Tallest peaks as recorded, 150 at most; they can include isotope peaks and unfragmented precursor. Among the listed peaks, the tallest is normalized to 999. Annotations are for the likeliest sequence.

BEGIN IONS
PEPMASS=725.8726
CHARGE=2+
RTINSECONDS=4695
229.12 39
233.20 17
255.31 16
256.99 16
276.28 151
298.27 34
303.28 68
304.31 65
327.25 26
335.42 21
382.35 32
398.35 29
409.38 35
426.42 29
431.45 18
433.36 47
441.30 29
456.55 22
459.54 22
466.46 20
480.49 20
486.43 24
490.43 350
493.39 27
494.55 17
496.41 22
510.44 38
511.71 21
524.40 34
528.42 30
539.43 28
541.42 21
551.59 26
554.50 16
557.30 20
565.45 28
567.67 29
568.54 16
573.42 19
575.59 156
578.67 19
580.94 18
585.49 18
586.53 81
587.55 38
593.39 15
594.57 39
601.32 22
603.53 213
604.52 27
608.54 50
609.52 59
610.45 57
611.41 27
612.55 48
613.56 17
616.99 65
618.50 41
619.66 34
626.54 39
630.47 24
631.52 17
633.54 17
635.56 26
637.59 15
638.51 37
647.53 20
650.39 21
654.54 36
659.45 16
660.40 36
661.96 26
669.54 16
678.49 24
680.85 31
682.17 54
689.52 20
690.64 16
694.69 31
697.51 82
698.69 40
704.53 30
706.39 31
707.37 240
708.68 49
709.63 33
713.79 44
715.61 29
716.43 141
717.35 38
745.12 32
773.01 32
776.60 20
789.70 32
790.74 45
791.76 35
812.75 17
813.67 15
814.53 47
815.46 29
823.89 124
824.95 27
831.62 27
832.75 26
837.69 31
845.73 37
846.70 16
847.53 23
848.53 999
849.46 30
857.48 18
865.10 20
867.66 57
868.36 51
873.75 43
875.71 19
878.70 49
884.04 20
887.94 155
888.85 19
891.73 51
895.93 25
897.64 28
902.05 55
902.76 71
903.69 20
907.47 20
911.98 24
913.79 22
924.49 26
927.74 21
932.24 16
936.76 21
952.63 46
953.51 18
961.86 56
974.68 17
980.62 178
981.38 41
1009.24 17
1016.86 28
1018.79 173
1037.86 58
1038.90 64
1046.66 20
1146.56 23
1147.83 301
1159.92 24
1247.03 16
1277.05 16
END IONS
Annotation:
mz,ion
490.43,y4 or b5
575.59,a6
586.53,y5-NH3 or b6-NH3
603.53,y5 or b6
848.53,y8
849.46,y8 M+1
ID: ALGFTLGMGLEADR, probability 0.80; other, probability 0.20

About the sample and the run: Taxonomy: Mus musculus. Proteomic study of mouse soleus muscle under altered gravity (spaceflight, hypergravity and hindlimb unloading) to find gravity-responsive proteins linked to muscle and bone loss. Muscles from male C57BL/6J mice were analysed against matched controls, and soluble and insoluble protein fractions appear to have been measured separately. Protein cleavage by trypsin. MS instrument: LTQ Orbitrap Elite | fragmentation: CID. Expect fragment mass errors of up to 0.5 m/z.